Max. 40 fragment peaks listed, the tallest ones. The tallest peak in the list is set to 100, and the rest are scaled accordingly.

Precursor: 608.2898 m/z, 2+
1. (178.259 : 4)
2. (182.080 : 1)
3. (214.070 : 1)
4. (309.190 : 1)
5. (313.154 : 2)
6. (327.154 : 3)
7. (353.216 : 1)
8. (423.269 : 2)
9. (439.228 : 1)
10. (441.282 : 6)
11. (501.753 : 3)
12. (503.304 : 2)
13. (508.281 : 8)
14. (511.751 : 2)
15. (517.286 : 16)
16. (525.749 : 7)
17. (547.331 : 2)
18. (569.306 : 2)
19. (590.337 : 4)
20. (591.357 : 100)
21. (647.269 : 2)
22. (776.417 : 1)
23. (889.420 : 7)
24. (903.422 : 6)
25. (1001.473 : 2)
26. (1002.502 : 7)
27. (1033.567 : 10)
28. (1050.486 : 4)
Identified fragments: 313.15 [y2], 525.75 [b9^2], 569.31 [y4], 647.27 [b6], 903.42 [b8], 1001.47 [y8], 1050.49 [b9]
Sequence: DVADM[Oxidation]VKQFF - fairly high
Formula: C55H82N12O17S
Monoisotopic mass: 1214.5642 Da
Share of listed intensity explained: 12%
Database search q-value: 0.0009
From protein: StAR-related lipid transfer protein 13 (STARD13, Q9Y3M8)
Organism: Homo sapiens
Neutral mass: 1214.565 Da

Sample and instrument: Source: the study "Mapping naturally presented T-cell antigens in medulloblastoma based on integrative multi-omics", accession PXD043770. Species: Homo sapiens. Measurement was carried out with no protease digestion. Precursors were fragmented using CID; instrument: Orbitrap Fusion Lumos.